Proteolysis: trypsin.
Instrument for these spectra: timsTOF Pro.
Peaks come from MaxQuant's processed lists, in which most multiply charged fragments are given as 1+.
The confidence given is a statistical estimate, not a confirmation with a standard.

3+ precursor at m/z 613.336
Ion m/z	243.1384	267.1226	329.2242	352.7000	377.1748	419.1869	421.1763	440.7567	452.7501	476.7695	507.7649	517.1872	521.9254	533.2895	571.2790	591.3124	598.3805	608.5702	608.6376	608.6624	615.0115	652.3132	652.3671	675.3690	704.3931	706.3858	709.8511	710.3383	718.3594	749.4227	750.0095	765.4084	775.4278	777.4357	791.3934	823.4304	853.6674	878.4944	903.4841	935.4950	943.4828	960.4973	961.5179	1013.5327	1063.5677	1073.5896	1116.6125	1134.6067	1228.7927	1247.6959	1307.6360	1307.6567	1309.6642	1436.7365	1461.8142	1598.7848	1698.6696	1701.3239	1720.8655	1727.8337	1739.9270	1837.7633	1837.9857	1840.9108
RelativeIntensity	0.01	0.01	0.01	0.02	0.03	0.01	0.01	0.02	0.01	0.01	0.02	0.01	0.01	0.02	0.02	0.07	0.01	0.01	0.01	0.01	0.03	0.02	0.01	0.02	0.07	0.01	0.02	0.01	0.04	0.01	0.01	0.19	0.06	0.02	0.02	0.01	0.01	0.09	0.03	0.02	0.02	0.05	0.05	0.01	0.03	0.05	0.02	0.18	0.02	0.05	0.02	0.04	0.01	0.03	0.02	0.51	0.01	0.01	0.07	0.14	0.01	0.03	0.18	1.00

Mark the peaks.
377.17 y_3 +DSR, 591.31 y_4 +K(hib), 704.39 y_5 +L, 352.70 y_5 2+, 775.43 y_6 +A, 903.48 y_7 +Q, 960.50 y_8 +G, 1073.59 y_9 +L, 652.31 b_6, 765.41 b_7 +L, 878.49 b_8 +L, 935.50 b_9 +G, 1063.57 b_10 +Q, 1134.61 b_11 +A, 1247.70 b_12 +L, 1461.81 b_13 +K(hib), 943.48 y_8-NH3, 1116.61 b_11-H2O, 823.43 b_15-H2O 2+, 1837.99 p

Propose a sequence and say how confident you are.
LMHQAALLGQALK(hib)DSR
Estimated confidence: 90%

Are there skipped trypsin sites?
No.

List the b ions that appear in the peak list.
b6, b7, b8, b9, b10, b11, b12 and b13.